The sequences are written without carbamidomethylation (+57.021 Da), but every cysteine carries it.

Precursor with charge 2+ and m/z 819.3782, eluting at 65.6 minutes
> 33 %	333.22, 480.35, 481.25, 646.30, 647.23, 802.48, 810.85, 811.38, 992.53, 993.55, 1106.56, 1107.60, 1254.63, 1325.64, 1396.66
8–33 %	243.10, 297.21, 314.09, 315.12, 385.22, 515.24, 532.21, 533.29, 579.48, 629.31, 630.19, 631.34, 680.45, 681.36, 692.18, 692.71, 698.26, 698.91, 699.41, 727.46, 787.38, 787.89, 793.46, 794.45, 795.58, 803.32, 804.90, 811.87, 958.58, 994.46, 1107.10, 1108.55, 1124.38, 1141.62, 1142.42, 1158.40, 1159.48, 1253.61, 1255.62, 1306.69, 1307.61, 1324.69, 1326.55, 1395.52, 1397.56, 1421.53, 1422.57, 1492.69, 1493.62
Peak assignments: 333.22 -> y3 +DAK, 480.35 -> y4 +F, 579.48 -> y5 +V, 680.45 -> y6 +T, 794.45 -> y7 +N, 992.53 -> y9 +PT, 1106.56 -> y10 +N, 1253.61 -> y11 +M[Oxidation], 1324.69 -> y12 +A, 243.10 -> b2 +NQ, 314.09 -> b3 +A, 385.22 -> b4 +A, 532.21 -> b5 +M[Oxidation], 646.30 -> b6 +N, 297.21 -> b3-NH3, 515.24 -> b5-NH3, 629.31 -> b6-NH3, 1141.62 -> b11-NH3
Leading candidate: NQAAM[Oxidation]NPTNTVFDAK
Reliability: 99%
Chemical formula: C68H108N20O25S
Monoisotopic mass: 1636.7515 Da
Backbone bonds with an ion: 10 of 14
Measured neutral mass: 1636.742 Da
Residues whose order the peaks leave open: N1-Q2, P7-T8, D13-K15

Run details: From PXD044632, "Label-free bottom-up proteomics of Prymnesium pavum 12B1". The material is from Prymnesium parvum. Sample conditions: strain: 12B1; material: lyophilized cell pellet; extract: tryptic peptides (urea/SDS lysate). Digested with trypsin. MS instrument: Orbitrap Fusion | fragmentation: CID. Fragment m/z values are accurate only to about 0.5.